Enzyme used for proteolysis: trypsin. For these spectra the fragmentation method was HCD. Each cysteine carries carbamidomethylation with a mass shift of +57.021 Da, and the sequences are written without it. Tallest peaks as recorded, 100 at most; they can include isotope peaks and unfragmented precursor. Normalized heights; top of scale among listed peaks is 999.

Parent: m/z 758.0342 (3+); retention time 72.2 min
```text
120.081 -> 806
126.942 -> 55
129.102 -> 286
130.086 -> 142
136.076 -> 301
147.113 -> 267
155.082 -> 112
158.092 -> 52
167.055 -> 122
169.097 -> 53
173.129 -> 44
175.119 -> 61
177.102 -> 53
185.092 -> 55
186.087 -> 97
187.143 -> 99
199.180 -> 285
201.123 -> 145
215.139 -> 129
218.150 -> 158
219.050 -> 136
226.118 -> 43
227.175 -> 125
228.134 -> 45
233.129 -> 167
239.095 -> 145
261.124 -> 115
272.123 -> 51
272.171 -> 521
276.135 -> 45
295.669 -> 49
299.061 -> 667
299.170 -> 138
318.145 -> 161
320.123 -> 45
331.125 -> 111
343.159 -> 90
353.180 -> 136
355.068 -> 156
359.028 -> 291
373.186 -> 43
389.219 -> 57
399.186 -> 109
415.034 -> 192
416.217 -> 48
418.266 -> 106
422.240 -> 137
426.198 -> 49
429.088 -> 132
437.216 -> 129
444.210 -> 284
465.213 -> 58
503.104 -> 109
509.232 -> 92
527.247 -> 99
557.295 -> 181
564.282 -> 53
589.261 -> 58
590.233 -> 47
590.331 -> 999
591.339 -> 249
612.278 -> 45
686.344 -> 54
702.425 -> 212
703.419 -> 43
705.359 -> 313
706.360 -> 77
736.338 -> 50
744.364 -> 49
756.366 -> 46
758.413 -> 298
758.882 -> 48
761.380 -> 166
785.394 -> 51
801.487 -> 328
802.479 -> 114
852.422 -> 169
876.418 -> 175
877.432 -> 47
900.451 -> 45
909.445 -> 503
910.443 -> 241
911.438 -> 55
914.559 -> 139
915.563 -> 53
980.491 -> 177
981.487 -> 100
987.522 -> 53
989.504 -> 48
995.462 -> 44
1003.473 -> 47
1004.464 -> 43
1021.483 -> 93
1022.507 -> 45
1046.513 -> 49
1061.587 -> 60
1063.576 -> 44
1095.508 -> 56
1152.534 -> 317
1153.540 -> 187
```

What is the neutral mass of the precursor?
Neutral mass: 2271.081 Da; formula: (m/z − 1.00728) × 3.

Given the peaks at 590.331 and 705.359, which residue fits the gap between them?
Delta = 115.028; match: aspartate (D) (residue mass 115.027).

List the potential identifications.
1. LTNDIFGPYVGDAGFDPAGFAK: confident

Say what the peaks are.
immonium F 120.081
y1-H2O 129.102
y1-NH3 130.086
immonium Y 136.076
y1 147.113
GP internal 155.082
PA internal 169.097
a2 187.143
y2-NH3 201.123
b2 215.139
y2 218.150
PAG internal 226.118
PY-CO internal 233.129
PY internal 261.124
VGD internal 272.123
AGF internal 276.135
y6++ 295.669
GPY internal 318.145
GFD internal 320.123
TND internal 331.125
NDI internal 343.159
y7++ 353.180
PAGF internal 373.186
a4 416.217
y4 422.240
b4-H2O 426.198
b4 444.210
FGPY internal 465.213
b5 557.295
y6 590.331
y6 iso1 591.339
b6-H2O 686.344
y7 705.359
y7 iso1 706.360
b7-NH3 744.364
y15++ 756.366
b7 761.380
y8 852.422
y9 909.445
y9 iso1 910.443
y9 iso2 911.438
y10 980.491
y10 iso1 981.487
b9-H2O 1003.473
b9-NH3 1004.464
b9 1021.483
y11 1095.508
y12 1152.534
y12 iso1 1153.540

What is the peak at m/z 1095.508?
m/z 1095.508, ion y11, the last 11 residues (DAGFDPAGFAK), charge 1+.

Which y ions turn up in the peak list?
y1, y2, y4, y6, y7, y8, y9, y10, y11, y12 and y15.

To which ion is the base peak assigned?
Peak m/z 590.331 -> y6: the last 6 residues (PAGFAK), charge 1+.

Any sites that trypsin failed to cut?
Zero missed sites.